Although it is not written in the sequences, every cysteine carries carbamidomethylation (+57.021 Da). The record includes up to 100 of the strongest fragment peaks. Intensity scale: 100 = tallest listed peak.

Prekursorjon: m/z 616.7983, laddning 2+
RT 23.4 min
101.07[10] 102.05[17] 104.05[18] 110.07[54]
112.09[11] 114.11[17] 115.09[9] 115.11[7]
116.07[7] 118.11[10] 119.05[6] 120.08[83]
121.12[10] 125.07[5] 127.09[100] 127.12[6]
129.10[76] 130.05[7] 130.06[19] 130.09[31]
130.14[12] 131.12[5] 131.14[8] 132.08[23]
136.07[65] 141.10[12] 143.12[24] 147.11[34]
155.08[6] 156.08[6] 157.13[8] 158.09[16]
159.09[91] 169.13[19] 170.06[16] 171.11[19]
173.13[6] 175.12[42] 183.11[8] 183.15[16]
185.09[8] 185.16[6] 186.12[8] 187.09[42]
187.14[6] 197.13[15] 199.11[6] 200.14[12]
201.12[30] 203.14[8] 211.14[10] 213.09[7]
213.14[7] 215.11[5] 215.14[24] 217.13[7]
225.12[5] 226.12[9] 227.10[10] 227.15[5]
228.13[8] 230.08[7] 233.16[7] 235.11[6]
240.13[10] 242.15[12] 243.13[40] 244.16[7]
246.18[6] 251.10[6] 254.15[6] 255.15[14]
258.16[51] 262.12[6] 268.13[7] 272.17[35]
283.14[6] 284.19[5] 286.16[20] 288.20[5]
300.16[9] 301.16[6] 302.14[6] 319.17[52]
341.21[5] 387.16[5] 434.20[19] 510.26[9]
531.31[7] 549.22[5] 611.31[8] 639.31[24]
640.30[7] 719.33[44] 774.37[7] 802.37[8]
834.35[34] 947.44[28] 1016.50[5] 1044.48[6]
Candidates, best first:
1. VWIDGLDDSGR (very strong, 98%)
Modifications: none
Chemical formula: C53H81N15O19
Monoisotopic mass: 1231.5833 Da
Mass error: -1.0 ppm
Intensity explained: 25%
Bond coverage: 7 of 10
Neutral mass: 1231.582 Da
Termini: one end was not made by the enzyme
Interpreted peaks: y1 at 175.12; y3 at 319.17; y4 at 434.20; y5 at 549.22; y7 at 719.33; y8 at 834.35; y9 at 947.44; b2 at 286.16; y1-NH3 at 158.09; y2-NH3 at 215.11; y3-H2O at 301.16; y3-NH3 at 302.14; a2 at 258.16; immonium R-NH3 at 112.09; immonium W at 159.09

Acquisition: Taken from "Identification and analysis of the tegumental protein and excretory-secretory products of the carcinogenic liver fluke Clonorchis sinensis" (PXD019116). The study covers Rattus norvegicus and Clonorchis sinensis. The sample: time: adult stage. Protease used: trypsin. The mass spectrometer was LTQ Orbitrap Elite.